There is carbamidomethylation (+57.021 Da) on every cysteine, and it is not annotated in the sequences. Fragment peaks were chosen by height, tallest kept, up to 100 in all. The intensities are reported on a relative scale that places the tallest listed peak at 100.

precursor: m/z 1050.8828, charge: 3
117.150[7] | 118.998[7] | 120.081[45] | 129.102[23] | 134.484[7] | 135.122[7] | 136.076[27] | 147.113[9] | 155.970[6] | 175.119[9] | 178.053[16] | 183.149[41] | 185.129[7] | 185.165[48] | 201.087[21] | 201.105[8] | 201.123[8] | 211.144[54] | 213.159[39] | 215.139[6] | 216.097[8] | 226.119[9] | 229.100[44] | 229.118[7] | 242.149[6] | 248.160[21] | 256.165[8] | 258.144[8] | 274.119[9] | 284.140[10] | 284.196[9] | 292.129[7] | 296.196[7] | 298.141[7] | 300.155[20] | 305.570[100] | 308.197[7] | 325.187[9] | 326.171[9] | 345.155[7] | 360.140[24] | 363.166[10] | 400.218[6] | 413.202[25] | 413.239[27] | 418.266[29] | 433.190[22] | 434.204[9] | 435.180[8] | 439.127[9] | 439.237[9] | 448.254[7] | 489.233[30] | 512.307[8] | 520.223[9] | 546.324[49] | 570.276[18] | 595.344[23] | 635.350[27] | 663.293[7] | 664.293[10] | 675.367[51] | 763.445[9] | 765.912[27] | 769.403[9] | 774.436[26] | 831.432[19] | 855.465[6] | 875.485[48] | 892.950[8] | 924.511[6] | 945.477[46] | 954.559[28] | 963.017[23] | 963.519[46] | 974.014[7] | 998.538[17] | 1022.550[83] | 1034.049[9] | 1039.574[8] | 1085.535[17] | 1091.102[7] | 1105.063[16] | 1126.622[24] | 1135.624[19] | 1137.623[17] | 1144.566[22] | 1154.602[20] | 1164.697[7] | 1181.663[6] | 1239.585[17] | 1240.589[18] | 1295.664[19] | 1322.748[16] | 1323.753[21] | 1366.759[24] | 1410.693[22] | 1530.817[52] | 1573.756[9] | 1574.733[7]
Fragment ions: 120.08 -> imm F; 129.10 -> y1-H2O; 136.08 -> imm Y; 147.11 -> y1; 185.17 -> a2; 201.12 -> y4-NH3^2; 213.16 -> b2; 242.15 -> int. AGL; 248.16 -> y2; 284.20 -> b3; 300.16 -> int. VAE; 325.19 -> int. NPL; 326.17 -> int. DPL; 413.20 -> int. PLSD; 413.24 -> b4; 418.27 -> y4; 439.13 -> int. YDC; 489.23 -> int. DPLY; 512.31 -> b5; 546.32 -> y6; 675.37 -> y7; 774.44 -> y8; 875.49 -> y9; 954.56 -> b9; 1022.55 -> y10; 1135.62 -> y11; 1164.70 -> b11; 1295.66 -> y12; 1366.76 -> b13; 1410.69 -> y13; 1573.76 -> y14
Proposed peptide: LVAEVSLKNPLSDPLYDCIFTVEGAGLTK at M+1
Estimated probability: 50%
Alternatives: none of these (50%)
Measured neutral mass: 3149.627 Da (M+1 peak)

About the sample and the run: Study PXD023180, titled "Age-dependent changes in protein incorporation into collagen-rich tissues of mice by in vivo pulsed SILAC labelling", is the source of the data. The sample under study is from Mus musculus. Conditions of this sample: treatment: pulsed SILAC heavy lysine diet. Protease used: trypsin. Fragmentation | HCD.